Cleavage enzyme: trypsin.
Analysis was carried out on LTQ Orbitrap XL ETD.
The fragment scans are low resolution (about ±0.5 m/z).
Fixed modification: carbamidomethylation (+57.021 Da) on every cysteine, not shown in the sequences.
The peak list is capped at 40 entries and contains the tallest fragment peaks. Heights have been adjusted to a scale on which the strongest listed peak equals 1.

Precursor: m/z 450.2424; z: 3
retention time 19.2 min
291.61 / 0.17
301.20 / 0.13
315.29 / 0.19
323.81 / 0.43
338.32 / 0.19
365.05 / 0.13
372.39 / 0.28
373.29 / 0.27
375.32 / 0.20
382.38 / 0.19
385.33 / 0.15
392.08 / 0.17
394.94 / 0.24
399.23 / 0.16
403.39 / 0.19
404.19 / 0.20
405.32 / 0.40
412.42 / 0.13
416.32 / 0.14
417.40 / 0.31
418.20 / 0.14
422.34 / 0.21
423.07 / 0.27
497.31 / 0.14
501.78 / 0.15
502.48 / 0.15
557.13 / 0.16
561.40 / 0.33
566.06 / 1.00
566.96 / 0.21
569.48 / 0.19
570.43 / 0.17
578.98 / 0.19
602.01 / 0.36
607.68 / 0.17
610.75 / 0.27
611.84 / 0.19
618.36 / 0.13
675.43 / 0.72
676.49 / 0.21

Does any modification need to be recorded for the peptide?
Yes, list oxidation on M2.

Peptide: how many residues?
A total of 12 residues.

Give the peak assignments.
375.32 y3 +VEK | 618.36 y5 +DK | 675.43 y6 +G | 394.94 y7++ +L | 501.78 y9++ +DV | 566.06 y10++ +K | 561.40 b5 | 602.01 b11++ | 676.49 y6 M+1

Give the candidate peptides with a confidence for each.
AM[Oxidation]KDVLGDKVEK
Estimated confidence: confident, 99%

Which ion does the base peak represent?
The ion y10++ accounts for m/z 566.06: the last 10 residues (KDVLGDKVEK), charge 2+.